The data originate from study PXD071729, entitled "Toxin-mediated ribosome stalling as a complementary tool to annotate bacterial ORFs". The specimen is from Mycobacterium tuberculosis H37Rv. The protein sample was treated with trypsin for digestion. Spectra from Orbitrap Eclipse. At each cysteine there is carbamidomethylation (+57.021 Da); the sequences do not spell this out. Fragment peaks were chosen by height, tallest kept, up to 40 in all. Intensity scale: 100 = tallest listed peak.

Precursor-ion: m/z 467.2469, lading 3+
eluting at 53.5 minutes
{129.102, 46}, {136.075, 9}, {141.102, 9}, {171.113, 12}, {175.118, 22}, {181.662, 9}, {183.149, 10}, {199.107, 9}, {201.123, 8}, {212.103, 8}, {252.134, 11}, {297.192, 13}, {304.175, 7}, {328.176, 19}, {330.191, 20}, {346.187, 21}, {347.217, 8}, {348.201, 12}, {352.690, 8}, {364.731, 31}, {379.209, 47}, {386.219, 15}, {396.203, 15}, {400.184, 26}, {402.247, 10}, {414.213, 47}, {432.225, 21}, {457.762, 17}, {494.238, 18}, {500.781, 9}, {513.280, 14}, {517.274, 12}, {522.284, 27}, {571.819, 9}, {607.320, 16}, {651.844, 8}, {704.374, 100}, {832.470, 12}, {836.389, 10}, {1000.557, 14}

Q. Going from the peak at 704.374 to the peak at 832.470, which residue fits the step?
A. Difference 128.096, in line with lysine (K) (residue mass 128.095).

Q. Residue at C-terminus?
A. The residue is arginine (R).

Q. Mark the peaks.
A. 175.118 y1 +R; 379.209 y3 +GF; 494.238 y4 +D; 607.320 y5 +L; 704.374 y6 +P; 352.690 y6++; 832.470 y7 +K; 1000.557 y9 +PA; 500.781 y9++; 651.844 y12++ +TSN; 199.107 b2 +PT; 400.184 b4 +SN; 304.175 y2-H2O; 171.113 a2; 212.103 internal-NP; 297.192 internal-PAK

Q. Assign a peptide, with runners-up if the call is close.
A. PTSNPAKPLDGFR [90%]

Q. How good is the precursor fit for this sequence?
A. Calc. m/z 467.2491, error -4.8 ppm.